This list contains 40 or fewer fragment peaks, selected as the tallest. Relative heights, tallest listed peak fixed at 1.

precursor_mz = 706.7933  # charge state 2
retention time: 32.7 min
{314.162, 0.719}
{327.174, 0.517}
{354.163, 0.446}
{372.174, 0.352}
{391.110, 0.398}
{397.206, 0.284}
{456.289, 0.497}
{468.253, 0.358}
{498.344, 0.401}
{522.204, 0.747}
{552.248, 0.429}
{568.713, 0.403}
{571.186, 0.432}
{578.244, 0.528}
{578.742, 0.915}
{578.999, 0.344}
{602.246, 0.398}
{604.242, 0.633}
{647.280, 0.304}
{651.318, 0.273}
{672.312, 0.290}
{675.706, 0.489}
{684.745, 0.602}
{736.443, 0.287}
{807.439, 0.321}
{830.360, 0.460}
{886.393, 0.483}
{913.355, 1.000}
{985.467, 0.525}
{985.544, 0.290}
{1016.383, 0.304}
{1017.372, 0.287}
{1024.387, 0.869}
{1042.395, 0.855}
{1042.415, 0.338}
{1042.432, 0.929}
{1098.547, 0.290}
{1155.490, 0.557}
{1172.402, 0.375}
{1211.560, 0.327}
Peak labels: y3 = 397.206, y4 = 468.253, y7 = 913.355, y8 = 1042.395, y9 = 1155.490, y9^2 = 578.244, b9 = 1016.383, y8-18 = 1024.387
Best candidate: GAEIEY(+79.97)AMAYSK - 0.90
Modifications: phosphorylation on Y6
Precursor error: -0.7 ppm
Backbone bonds with an ion: 5 of 11
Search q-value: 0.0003
Source protein: Myeloid-derived growth factor (MYDGF, Q969H8)
Protein positions: 114-125
Taxon: Homo sapiens
Measured neutral mass: 1411.572 Da
Order not shown by the fragments: G1-E3, Y6-M8, Y10-K12

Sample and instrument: Sample origin: Homo sapiens. Conditions of this sample: strain: HEK293T; material: cell lysate; extract: TiO2 phosphopeptide enrichment. Protease for the digest: trypsin.